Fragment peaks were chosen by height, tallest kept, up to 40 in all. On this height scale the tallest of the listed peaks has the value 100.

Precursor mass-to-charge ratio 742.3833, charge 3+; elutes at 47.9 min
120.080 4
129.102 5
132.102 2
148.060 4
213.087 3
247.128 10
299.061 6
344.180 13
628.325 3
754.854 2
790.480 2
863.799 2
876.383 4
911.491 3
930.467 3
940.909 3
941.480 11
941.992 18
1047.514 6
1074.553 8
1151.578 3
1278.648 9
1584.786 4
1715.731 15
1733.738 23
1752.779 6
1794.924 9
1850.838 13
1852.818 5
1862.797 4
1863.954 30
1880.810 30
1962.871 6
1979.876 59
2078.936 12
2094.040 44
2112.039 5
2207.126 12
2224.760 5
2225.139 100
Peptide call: LGDKKNYQGFYNRPLSPDL (0.99)
Elemental formula: C101H153N27O30 | Precursor mass error: +0.2 ppm | Matched intensity: 52% | Protein match: Receptor-type tyrosine-protein phosphatase F (PTPRF, A7MBJ4) | Species: Bos taurus | Residues whose order the peaks leave open: G2-Q8, G9-F10, N12-R13, P14-L15
Ion assignments:
120.080 4 F immonium
129.102 5 ?
132.102 2 y(1)
148.060 4 ?
213.087 3 ?
247.128 10 y(2)
299.061 6 ?
344.180 13 y(3)
628.325 3 ?
754.854 2 ?
790.480 2 ?
863.799 2 ?
876.383 4 ?
911.491 3 y(8)
930.467 3 b(8)-NH3
940.909 3 ?
941.480 11 b(16)(2+)
941.992 18 ?
1047.514 6 b(18)(2+)
1074.553 8 y(9)
1151.578 3 b(10)
1278.648 9 y(11)
1584.786 4 b(13)
1715.731 15 ?
1733.738 23 ?
1752.779 6 ?
1794.924 9 b(15)
1850.838 13 ?
1852.818 5 ?
1862.797 4 ?
1863.954 30 b(16)-H2O
1880.810 30 ?
1962.871 6 ?
1979.876 59 ?
2078.936 12 ?
2094.040 44 b(18)
2112.039 5 y(18)
2207.126 12 ?
2224.760 5 ?
2225.139 100 prec

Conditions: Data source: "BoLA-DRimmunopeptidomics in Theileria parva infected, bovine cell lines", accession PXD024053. Organism(s): Bos taurus. Digestion enzyme: none used.